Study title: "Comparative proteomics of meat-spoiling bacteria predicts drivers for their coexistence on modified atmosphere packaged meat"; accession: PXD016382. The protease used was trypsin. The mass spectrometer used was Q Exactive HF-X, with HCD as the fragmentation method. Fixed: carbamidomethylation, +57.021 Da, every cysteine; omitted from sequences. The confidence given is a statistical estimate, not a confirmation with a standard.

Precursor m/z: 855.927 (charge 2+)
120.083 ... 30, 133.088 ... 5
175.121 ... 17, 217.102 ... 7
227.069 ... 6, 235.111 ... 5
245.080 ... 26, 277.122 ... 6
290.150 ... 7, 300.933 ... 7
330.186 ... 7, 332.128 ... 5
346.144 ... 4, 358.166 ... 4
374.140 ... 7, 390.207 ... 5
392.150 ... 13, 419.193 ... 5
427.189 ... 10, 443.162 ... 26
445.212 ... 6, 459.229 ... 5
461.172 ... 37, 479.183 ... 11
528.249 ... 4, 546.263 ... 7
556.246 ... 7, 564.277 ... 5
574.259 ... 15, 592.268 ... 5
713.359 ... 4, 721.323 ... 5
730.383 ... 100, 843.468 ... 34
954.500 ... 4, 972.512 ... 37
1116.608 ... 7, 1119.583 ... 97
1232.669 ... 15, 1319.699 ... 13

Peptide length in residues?
Number of residues: 14.

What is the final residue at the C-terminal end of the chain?
Arginine, R.

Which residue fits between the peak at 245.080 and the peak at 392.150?
For a gap of 147.070, the match is phenylalanine (F), with residue mass 147.068.

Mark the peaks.
y1: 175.12
y2: 290.15
y3: 419.19
y6: 730.38
y7: 843.47
y8: 972.51
y9: 1119.58
y10: 1232.67
y11: 1319.70
b2: 245.08
b3: 392.15
b4: 479.18
b5: 592.27
y6-17: 713.36
y8-18: 954.50
b2-18: 227.07
b3-18: 374.14
b4-18: 461.17
b5-18: 574.26
b6-18: 721.32
a5: 564.28
internal FS-18: 217.10
internal FS: 235.11
internal FE: 277.12
internal LED: 358.17
internal IFE: 390.21
immonium F: 120.08

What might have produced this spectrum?
1. EDFSIFEIPTLEDR, probability 0.99

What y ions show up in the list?
y1, y2, y3, y6, y7, y8, y9, y10 and y11.